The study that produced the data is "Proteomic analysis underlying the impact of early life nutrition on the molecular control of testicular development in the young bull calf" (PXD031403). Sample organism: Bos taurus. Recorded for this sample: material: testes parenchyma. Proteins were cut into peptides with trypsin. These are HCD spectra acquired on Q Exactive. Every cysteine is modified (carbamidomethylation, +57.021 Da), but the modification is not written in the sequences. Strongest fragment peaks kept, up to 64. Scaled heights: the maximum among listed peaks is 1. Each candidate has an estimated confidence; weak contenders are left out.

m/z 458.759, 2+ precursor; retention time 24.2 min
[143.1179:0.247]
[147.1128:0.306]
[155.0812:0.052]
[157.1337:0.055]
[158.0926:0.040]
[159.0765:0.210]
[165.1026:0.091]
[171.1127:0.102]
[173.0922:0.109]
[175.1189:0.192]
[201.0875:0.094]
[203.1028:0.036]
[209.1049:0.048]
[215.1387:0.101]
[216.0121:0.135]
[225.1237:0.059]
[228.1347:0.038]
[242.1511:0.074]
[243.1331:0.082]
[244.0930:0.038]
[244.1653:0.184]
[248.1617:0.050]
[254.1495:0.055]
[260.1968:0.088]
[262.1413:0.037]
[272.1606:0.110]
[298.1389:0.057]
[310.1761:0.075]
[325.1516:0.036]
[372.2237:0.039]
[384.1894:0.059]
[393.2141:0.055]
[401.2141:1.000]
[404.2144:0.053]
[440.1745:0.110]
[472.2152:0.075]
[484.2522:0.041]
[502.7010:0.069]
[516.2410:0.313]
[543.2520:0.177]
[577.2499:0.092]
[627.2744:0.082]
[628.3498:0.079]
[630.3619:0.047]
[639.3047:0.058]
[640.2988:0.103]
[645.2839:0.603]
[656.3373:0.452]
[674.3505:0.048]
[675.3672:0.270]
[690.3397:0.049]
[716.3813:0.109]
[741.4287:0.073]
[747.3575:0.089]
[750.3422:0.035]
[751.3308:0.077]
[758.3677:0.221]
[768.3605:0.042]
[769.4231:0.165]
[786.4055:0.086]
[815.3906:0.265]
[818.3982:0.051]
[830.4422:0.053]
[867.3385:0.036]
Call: LQGTLAADK
Confidence: highly likely
Theoretical neutral mass: 915.5025 Da
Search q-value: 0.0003
Source protein: Probable tRNA(His) guanylyltransferase (THG1L, Q05B50)
Residues: 208-216
Organism: Bos taurus
Neutral mass: 915.503 Da
Annotated peaks: 147.1128 is y1 | 225.1237 is b2-NH3 | 242.1511 is b2 | 262.1413 is y2 | 393.2141 is y8-H2O(2+) | 404.2144 is y4 | 675.3672 is y7 | 786.4055 is y8-NH3
Probable second peptide in the scan: TGLEDPER, 2+, precursor 458.72. Ions: 159.0765 is b2 | 175.1189 is y1 | 272.1606 is b3 | 401.2141 is y3 | 516.2410 is y4 | 645.2839 is y5 | 758.3677 is y6 | 815.3906 is y7